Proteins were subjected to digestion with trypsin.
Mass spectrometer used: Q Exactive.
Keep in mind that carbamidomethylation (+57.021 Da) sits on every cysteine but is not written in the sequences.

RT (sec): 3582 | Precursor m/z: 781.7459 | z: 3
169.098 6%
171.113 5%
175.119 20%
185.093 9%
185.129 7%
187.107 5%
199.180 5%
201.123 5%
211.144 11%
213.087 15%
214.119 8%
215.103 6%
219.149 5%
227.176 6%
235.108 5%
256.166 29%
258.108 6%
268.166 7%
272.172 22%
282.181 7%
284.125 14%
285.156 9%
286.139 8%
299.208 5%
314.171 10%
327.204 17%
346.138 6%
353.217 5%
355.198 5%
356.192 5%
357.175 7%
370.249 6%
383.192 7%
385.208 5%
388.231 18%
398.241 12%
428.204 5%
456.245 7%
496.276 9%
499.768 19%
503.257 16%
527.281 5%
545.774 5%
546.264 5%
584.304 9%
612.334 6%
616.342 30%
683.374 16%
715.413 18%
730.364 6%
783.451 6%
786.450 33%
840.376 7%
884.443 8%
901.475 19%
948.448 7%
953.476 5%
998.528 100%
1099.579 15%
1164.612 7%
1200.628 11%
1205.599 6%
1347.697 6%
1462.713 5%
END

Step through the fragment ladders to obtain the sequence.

The neutral mass is 2342.216 Da for the 3+ precursor at m/z 781.7459.

Beginning at water plus a proton (19.018), read the y ions from the C-terminus:
y1 175.119: +156.101 = R
y3 388.231: +213.112 = a gap consistent with G + R, or N + V
y4 503.257: +115.026 = D
y5 616.342: +113.085 = L/I
y6 715.413: +99.071 = V
y7 786.450: +71.037 = A
y8 901.475: +115.025 = D
y9 998.528: +97.053 = P
y10 1099.579: +101.051 = T
y11 1200.628: +101.049 = T
y12 1347.697: +147.069 = F
y13 1462.713: +115.016 = D
Between the last y ion and the whole peptide (MH+): 880.51 = a stretch that the mass alone does not identify

The b series is read from the N-terminus and starts from a proton (1.007):
b ion 256.166: +255.159 = a gap consistent with R + V
b ion 327.204: +71.038 = A
b ion 398.241: +71.037 = A
b ion 584.304: +186.063 = a gap consistent with W, or A + D, or E + G
b ion 683.374: +99.070 = V

Across the two ladders, b 683.374 to the complement of y 1462.713: 198.14 = a gap consistent with V + V

Sequence with mass gaps: [255.159 Da]AA[186.063 Da]V[198.14 Da]DFTTPDAVLD[213.112 Da]R. Read L as L or I.

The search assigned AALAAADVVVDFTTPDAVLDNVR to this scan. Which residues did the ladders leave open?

Gap 255.159 -> AAL (255.158)
Gap 186.063 -> AD (186.064)
Gap 198.14 -> VV (198.137)
Gap 213.112 -> NV (213.111)
The whole peptide comes to 2342.212 Da, against 2342.216 measured.

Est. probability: 0.99
Fragment ions:
* 171.113 = internal-AV
* 175.119 = y(1)
* 185.093 = internal-PD-CO
* 185.129 = internal-AL
* 187.107 = internal-DV-CO
* 213.087 = internal-PD
* 214.119 = internal-NV
* 215.103 = internal-DV
* 256.166 = b(3)
* 258.108 = internal-AAD
* 284.125 = internal-PDA
* 286.139 = internal-ADV
* 299.208 = a(4)
* 314.171 = internal-DVV
* 327.204 = b(4)
* 357.175 = internal-AADV
* 383.192 = internal-PDAV
* 385.208 = internal-ADVV
* 388.231 = y(3)
* 398.241 = b(5)
* 496.276 = internal-PDAVL
* 499.768 = y(9)^2
* 503.257 = y(4)
* 584.304 = b(7)
* 616.342 = y(5)
* 683.374 = b(8)
* 715.413 = y(6)
* 786.450 = y(7)
* 884.443 = y(8)-NH3
* 901.475 = y(8)
* 998.528 = y(9)
* 1099.579 = y(10)
* 1200.628 = y(11)
* 1347.697 = y(12)
* 1462.713 = y(13)